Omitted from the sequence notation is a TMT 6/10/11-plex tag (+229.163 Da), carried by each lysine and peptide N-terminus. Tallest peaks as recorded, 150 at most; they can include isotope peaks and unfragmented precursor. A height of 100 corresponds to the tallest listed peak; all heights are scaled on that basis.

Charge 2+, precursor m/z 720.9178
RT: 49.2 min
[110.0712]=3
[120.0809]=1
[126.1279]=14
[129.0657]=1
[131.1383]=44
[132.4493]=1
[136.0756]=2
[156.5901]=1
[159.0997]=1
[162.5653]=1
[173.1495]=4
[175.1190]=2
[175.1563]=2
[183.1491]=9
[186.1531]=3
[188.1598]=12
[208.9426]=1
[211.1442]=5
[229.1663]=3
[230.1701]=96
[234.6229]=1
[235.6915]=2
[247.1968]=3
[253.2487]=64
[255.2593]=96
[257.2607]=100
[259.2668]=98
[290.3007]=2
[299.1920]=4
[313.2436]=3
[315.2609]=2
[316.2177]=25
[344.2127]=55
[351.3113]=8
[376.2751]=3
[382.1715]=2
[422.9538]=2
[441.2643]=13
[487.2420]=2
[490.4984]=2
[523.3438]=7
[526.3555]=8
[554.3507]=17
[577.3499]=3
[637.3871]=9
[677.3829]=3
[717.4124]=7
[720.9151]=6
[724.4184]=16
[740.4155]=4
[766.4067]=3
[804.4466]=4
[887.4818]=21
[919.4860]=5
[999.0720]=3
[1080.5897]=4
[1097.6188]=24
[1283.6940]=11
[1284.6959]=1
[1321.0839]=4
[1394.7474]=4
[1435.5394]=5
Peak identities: 120.08 = F immonium; 126.13 = tag reporter; 131.14 = tag reporter; 136.08 = Y immonium; 230.17 = intact tag; 316.22 = a1; 344.21 = b1; 441.26 = b2; 523.34 = y2; 526.36 = a3; 554.35 = b3; 637.39 = y3; 717.41 = b4; 720.92 = p(2+); 724.42 = y4; 804.45 = b5; 887.48 = y5; 1080.59 = y7-NH3; 1097.62 = y7
Candidate peptides:
#1 NPIYSNKF [near certain]
PTMs: only the fixed ones
Molecular formula: C62[13C]8H107N13[15N]2O17
Calculated monoisotopic mass: 1439.8178 Da
Error: +2.2 ppm
Share of listed intensity explained: 43%
Neutral mass: 1439.821 Da
Cleavage: one end was not made by the enzyme

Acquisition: The sample was taken from Lathyrus oleraceus subsp. oleraceus. Recorded for this sample: material: seed protein isolate. The enzyme used for digestion was trypsin. The data come from Q Exactive.